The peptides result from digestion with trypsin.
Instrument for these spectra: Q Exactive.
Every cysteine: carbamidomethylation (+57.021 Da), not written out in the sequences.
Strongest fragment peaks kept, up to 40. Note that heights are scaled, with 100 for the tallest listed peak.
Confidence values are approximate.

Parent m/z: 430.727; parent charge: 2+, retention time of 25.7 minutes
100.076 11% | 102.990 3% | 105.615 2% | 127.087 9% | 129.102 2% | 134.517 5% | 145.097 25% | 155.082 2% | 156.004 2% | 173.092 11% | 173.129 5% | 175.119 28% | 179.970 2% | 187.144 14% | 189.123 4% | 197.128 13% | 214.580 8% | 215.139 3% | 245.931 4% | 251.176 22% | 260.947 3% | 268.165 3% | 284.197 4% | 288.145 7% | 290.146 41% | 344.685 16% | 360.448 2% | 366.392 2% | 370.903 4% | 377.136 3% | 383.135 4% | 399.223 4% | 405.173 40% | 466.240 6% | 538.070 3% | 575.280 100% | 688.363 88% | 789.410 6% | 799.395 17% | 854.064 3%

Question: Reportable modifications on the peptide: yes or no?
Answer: Yes. Modification list: acetylation on K4.

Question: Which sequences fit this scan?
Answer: ATLK(+42.01)DDR, 99%

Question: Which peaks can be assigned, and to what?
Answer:
145.097: a2
155.082: b2-H2O
173.092: b2
175.119: y1
187.144: int(TL-CO)
197.128: int(TL-H2O)
215.139: int(TL)
268.165: b3-H2O
284.197: int(LK(+42.01))
288.145: y4^2
290.146: y2
344.685: y5^2
399.223: int(LK(+42.01)D)
405.173: y3
575.280: y4
688.363: y5
789.410: y6

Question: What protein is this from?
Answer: Myomesin 2 (Myom2, Q14BI5), residues 1200 to 1206.

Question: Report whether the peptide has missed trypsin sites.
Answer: No.